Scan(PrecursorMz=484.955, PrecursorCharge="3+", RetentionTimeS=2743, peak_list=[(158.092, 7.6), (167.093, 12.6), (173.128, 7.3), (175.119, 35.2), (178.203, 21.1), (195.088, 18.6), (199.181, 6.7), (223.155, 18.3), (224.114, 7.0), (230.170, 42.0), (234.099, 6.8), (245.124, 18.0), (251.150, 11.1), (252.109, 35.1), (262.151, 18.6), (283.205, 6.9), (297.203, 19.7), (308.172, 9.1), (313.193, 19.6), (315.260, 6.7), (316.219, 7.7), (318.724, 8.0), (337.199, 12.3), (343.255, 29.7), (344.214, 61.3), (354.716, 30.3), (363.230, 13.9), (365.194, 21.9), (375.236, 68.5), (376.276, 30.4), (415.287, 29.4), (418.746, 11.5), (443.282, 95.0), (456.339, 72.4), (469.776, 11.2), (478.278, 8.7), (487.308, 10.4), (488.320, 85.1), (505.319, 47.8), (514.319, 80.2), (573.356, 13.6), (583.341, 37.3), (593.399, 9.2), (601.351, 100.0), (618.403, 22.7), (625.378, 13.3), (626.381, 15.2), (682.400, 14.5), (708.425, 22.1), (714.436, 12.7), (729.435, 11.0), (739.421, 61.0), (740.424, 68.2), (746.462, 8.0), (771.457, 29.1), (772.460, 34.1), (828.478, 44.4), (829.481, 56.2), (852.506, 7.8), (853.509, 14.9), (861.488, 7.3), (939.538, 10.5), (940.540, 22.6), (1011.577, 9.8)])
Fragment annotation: 158.092 is y1-NH3, 167.093 is int GH-CO, 175.119 is y1, 195.088 is int GH, 223.155 is int HI-CO, 230.170 is whole tag, 245.124 is y2-NH3, 251.150 is int HI, 252.109 is int GGH, 262.151 is y2, 308.172 is int GHI, 313.193 is y5++, 316.219 is a1, 344.214 is b1, 365.194 is int LGGH, 375.236 is y3, 415.287 is a2, 443.282 is b2, 488.320 is y4, 514.319 is b3, 573.356 is a4, 583.341 is b4-H2O, 601.351 is b4, 625.378 is y5, 682.400 is y6, 714.436 is b5, 739.421 is y7, 771.457 is b6, 828.478 is b7, 852.506 is y8, 939.538 is y9
Ranking: {"(tmt)-NVASLGGHIISR": 0.99}
Mods: a TMT 6/10/11-plex tag on the N-terminus; Molecular formula: C60[13C]4H110N19[15N]O18; Backbone bonds with an ion: 11 of 11; Precursor neutral mass: 1451.843 Da

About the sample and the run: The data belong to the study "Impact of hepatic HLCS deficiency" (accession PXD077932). The biological source of the sample is Mus musculus. Sample conditions: run type: fraction series; material: liver; genotype: Hlcs floxed; time: 24 h fasted; tmt mix: eGFP-injected control and iCre-injected Hlcs liver knockout; fraction: 6. Proteolysis was carried out with trypsin. Measured on Orbitrap Fusion Lumos (HCD).